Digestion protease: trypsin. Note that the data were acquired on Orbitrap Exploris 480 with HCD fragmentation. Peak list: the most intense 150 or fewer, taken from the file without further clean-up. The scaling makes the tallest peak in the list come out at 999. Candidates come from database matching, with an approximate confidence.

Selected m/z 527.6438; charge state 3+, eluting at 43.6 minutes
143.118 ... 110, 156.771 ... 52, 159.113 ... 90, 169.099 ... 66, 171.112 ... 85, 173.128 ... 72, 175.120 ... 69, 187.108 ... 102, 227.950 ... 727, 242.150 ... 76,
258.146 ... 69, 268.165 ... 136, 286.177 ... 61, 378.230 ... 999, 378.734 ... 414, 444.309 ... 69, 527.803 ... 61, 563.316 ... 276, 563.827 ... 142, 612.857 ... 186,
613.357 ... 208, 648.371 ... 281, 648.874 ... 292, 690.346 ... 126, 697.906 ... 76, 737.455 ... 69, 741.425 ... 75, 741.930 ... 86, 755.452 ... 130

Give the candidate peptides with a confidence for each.
VSVAVAALDPVDLRR (0.99)

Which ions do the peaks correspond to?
[(175.120, "y1"), (444.309, "y3"), (755.452, "y6"), (378.230, "y6++"), (563.316, "y10++"), (612.857, "y11++"), (648.371, "y12++"), (697.906, "y13++"), (741.425, "y14++"), (187.108, "b2"), (286.177, "b3"), (737.455, "y6-H2O"), (169.099, "b2-H2O"), (268.165, "b3-H2O"), (159.113, "a2"), (143.118, "int(VA-CO)"), (171.112, "int(VA)"), (242.150, "int(AVA)"), (258.146, "int(SVA)"), (378.734, "y6++ M+1"), (613.357, "y11++ M+1"), (648.874, "y12++ M+1"), (741.930, "y14++ M+1")]

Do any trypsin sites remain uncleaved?
Cleavage was missed after R14, for a total of 1.